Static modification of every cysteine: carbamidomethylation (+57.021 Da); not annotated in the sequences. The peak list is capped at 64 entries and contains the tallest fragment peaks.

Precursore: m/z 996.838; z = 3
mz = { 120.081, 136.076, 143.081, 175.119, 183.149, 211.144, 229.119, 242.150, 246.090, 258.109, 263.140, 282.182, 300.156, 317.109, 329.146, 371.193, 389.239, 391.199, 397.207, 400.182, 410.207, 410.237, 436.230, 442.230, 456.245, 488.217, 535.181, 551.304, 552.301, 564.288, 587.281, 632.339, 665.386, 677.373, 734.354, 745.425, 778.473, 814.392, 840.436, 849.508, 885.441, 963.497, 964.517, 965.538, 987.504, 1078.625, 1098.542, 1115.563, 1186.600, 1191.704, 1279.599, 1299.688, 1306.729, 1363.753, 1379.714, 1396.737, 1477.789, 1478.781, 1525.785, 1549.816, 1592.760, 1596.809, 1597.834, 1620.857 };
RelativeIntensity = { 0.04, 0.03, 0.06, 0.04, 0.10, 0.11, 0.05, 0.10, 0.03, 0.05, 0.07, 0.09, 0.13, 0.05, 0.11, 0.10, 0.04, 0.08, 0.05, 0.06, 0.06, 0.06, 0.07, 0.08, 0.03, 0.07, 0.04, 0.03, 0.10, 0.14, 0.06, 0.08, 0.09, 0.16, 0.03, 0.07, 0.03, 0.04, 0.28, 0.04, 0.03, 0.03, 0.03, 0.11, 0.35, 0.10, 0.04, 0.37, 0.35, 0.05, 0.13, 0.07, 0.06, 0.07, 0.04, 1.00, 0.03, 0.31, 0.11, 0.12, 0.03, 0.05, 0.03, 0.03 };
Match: LQINYLSMSGGDIAEPLAQFYIQNFR
Conf.: confident, 99%
Modifications: none
Monoisotopic mass: 2987.4851 Da
Share of listed intensity explained: 66%
Cleavages seen: 17 of 25
Residues the ladder does not order: L1-Q2, I3-Y5, S7-M8, S9-D12, N24-F25
Marked peaks: 175.119 = y1+; 436.230 = y3+; 564.288 = y4+; 677.373 = y5+; 840.436 = y6+; 987.504 = y7+; 1115.563 = y8+; 1186.600 = y9+; 1299.688 = y10+; 1396.737 = y11+; 1525.785 = y12+; 1596.809 = y13+; 242.150 = b2+; 632.339 = b5+; 745.425 = b6+; 963.497 = b8+; 1279.599 = b12+; 1592.760 = b15+; 1098.542 = y8-NH3+; 1379.714 = y11-NH3+; 183.149 = int. PL-CO; 211.144 = int. PL; 229.119 = int. DI; 282.182 = int. PLA; 300.156 = int. DIA; 317.109 = int. SGGD; 391.199 = int. INY; 410.237 = int. PLAQ; 120.081 = immonium F; 136.076 = immonium Y

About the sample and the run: Enzyme used for proteolysis: trypsin. For these measurements the instrument was Orbitrap Exploris 480.